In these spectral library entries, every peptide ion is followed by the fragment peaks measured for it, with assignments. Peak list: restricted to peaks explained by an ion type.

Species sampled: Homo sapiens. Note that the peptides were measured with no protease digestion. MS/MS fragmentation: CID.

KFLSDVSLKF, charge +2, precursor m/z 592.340
294.18	15	y2+
494.30	9	y4+
690.38	12	b6+
777.41	7	b7+
795.42	10	y7+
872.48	11	b8-H2O+
890.50	100	b8+
908.50	28	y8+
1018.59	19	b9+
1055.58	59	y9+
Estimated confidence: firm, 99%

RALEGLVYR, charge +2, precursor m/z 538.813
175.12	22	y1+
321.15	22	y2-NH3+
470.27	41	b4+
607.36	100	y5+
640.38	40	b6+
711.45	19	a7+
722.41	53	b7-NH3+
739.44	80	b7+
849.48	35	y7+
874.51	20	a8+
902.51	56	b8+
920.52	43	y8+
Estimated confidence: firm, 99%

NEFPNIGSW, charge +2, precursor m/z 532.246
205.10	21	y1+
244.09	11	b2+
292.13	9	y2+
331.14	7	y3-H2O+
349.15	62	y3+
391.16	46	b3+
462.23	27	y4+
576.27	7	y5+
602.25	29	b5+
655.32	11	y6-H2O+
673.33	56	y6+
715.34	100	b6+
772.36	9	b7+
802.39	12	y7-H2O+
842.37	8	b8-NH3+
859.39	29	b8+
Estimated confidence: firm, 99%